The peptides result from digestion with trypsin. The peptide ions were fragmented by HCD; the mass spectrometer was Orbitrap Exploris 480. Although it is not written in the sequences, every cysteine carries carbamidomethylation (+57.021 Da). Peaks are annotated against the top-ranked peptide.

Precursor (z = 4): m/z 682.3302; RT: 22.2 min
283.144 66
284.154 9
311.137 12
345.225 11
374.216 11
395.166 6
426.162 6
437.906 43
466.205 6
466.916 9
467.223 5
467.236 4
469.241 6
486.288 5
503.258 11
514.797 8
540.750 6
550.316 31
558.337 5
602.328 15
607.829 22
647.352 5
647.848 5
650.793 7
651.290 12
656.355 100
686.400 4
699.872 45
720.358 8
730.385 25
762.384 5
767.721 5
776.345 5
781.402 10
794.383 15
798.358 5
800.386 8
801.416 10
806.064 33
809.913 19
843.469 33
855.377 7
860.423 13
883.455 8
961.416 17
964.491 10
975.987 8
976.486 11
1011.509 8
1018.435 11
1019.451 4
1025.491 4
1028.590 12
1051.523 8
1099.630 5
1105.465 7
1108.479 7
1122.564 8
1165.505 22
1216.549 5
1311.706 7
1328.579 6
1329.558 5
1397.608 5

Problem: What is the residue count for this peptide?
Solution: Length: 25 residues.

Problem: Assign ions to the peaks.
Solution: 283.14 is a2, 311.14 is b2, 374.22 is y3, 395.17 is int. DAAH, 426.16 is b3, 437.91 is y12+++, 466.92 is y13+++, 469.24 is int. PDAGK, 486.29 is y8++, 503.26 is y4, 514.80 is y9++, 550.32 is y10++, 602.33 is y5, 607.83 is y11++, 647.35 is y12-H2O++, 647.85 is y12-NH3++, 656.36 is y12++, 699.87 is y13++, 720.36 is y20+++, 730.39 is y6, 767.72 is y22+++, 776.35 is b7, 781.40 is y14++, 806.06 is y23+++, 809.91 is y15++, 843.47 is y7, 860.42 is y24+++, 883.46 is y16++, 961.42 is b9, 975.99 is y18++, 976.49 is y18++ isotope, 1011.51 is y19++, 1028.59 is y9, 1099.63 is y10, 1108.48 is b10, 1165.51 is b11, 1311.71 is y12, 1328.58 is b12, 1397.61 is b13-H2O

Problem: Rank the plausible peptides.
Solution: FYDAAHAGQFGYSPDAGKLQVEAQR (prob. 99%)

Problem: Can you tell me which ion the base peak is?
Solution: You are looking at y12++ at m/z 656.355, which corresponds to the last 12 residues (PDAGKLQVEAQR), charge 2+.

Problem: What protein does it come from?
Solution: Nicotinamidase (BHS09_36075, A0AAE6G6P6), residues 13 to 37; it is shared, with other genes numbering 1.

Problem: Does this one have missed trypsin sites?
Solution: The chain stayed uncut after K18, which makes 1.